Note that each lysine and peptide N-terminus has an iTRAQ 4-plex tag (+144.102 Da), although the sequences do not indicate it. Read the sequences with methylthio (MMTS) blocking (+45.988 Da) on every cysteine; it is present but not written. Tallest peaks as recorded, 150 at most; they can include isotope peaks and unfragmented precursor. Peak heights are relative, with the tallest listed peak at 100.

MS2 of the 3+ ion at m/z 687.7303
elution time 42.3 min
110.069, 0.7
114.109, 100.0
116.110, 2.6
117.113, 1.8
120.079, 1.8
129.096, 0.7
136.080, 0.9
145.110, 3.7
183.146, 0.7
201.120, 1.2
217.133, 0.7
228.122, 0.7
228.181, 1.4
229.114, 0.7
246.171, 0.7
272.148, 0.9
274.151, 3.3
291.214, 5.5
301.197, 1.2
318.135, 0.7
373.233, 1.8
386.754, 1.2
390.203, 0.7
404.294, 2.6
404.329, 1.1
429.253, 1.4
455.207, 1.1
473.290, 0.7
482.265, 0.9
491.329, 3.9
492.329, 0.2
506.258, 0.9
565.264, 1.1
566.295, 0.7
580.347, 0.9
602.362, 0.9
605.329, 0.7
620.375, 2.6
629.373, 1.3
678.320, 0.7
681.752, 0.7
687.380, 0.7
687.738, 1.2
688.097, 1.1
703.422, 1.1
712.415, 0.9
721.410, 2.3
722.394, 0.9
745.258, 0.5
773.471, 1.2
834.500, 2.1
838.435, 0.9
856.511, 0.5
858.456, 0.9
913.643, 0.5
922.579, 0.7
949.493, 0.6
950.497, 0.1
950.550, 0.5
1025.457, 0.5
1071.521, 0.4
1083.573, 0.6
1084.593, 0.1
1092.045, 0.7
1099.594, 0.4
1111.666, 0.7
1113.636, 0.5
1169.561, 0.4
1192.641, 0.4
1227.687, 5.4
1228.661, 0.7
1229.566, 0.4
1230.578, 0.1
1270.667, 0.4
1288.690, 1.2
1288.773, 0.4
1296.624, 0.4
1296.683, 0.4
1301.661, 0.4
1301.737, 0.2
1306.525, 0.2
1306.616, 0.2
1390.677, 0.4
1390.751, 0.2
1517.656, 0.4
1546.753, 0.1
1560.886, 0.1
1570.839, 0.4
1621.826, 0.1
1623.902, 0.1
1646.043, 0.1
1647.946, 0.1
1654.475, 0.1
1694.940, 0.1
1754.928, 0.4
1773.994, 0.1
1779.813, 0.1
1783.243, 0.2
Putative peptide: EVQKPLEDITESLK 99%
PTMs: only the fixed ones
Chemical formula: C83[13C]9H157N20[15N]3O29
Monoisotopic mass: 2060.1731 Da
Precursor mass error: -1.9 ppm
Backbone bonds with an ion: 9 of 13
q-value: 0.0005
From protein: peptidylprolyl isomerase (COLO4_28942, A0A1R3HHB0)
Observed mass: 2060.169 Da
Peaks accounted for:
tag reporter 114.11
y1+ 291.21
b8+ 1227.69
y3+ 491.33
cleaved tag 145.11
b1+ 274.15
tag reporter 116.11
y2+ 404.29
y4+ 620.38
y5+ 721.41
y6+ 834.50
tag reporter 117.11
int(SL) 201.12
b4+ 773.47
y10+ 1288.69
y5-H2O+ 703.42
y4-H2O+ 602.36
b10-H2O++ 712.42
b8-H2O++ 605.33
y3++ 246.17
a3+ 473.29
b11+ 1570.84
y3+ isotope 492.33
y11+ 1560.89

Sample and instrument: Biological source: Corchorus olitorius. ECM proteins extracted with CaCl2 buffer from seedlings, acetone washed, trypsin digested, iTRAQ 4-plex labelled, pooled, SCX fractionated into 8 fractions, nanoLC-MS/MS on TripleTOF 6600 in IDA mode. Peptides were generated by digestion with trypsin. MS used: TripleTOF 6600.